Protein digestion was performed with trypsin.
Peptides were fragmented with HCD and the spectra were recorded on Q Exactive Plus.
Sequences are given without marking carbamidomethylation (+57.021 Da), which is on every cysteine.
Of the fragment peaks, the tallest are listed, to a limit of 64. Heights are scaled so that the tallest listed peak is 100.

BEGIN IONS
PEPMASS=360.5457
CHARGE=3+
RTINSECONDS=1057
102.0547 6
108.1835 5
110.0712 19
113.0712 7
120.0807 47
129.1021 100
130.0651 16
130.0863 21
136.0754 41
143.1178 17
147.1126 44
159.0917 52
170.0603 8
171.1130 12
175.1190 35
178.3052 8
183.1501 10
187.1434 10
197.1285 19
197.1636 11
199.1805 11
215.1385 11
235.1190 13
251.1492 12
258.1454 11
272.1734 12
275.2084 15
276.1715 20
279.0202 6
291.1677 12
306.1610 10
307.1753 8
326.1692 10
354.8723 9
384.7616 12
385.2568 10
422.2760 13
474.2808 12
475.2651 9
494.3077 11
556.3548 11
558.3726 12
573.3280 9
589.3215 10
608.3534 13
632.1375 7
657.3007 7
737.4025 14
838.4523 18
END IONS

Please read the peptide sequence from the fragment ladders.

The 3+ precursor at m/z 360.5457 corresponds to a neutral mass of 1078.615 Da.

With water plus a proton (19.018) as the starting point, the y ladder from the C-terminus reads:
y1 147.1126: +128.0948 = K
y2 275.2084: +128.0958 = K
y3 422.2760: +147.0676 = F
y4 608.3534: +186.0774 = W
y5 737.4025: +129.0491 = E
y6 838.4523: +101.0498 = T
From the last y ion up to MH+: 241.17 = a mass that would fit K + L/I

Result: <241.17>TEWFKK, incomplete where a mass is shown.

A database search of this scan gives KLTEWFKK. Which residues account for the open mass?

KL accounts for the 241.17 gap (calc. 241.179).
Its calculated mass is 1078.618 Da, and the precursor gives 1078.615.

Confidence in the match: 0.99
Peaks accounted for:
129.1021,y1-H2O
159.0917,Imm-W
120.0807,Imm-F
147.1126,y1
130.0863,y1-NH3
838.4523,y6
275.2084,y2
737.4025,y5
422.2760,y3
608.3534,y4
354.8723,p-NH3+++
102.0547,Imm-E